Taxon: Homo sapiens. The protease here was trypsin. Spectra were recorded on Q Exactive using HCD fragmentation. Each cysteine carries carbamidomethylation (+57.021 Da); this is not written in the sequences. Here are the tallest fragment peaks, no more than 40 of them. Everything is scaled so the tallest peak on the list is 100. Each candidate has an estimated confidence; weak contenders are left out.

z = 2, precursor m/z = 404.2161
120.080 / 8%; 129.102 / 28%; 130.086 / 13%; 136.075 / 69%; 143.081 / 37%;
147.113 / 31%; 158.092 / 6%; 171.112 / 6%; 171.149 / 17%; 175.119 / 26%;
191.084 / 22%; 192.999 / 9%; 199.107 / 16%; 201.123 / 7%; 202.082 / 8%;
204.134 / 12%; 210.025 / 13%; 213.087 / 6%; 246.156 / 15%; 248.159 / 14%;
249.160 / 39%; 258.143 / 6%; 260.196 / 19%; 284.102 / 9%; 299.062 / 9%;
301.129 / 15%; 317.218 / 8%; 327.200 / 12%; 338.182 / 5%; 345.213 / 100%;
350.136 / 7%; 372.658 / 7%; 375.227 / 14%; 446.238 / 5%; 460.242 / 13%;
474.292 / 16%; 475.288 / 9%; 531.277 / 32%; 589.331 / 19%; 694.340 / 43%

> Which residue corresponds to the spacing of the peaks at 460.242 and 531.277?
The two peaks differ by 71.035; this matches alanine (A), residue mass 71.037.

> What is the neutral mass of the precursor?
806.418 Da; that is (m/z − 1.00728) times 2.

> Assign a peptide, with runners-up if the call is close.
IYADPTK [almost certain, 99%]

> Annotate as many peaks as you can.
* 129.102 = y1-H2O
* 130.086 = y1-NH3
* 136.075 = immonium Y
* 147.113 = y1
* 171.112 = internal-PT-CO
* 199.107 = internal-PT
* 213.087 = internal-DP
* 248.159 = y2
* 249.160 = a2
* 327.200 = y3-H2O
* 345.213 = y3
* 350.136 = internal-YAD
* 460.242 = y4
* 531.277 = y5
* 694.340 = y6

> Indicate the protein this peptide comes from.
General transcription factor 3C polypeptide 5 (GTF3C5, Q9Y5Q8), residues 52 to 58.

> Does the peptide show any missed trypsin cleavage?
No missed cleavages.

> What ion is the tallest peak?
Peak m/z 345.213 -> y3: the last 3 residues (PTK), charge 1+.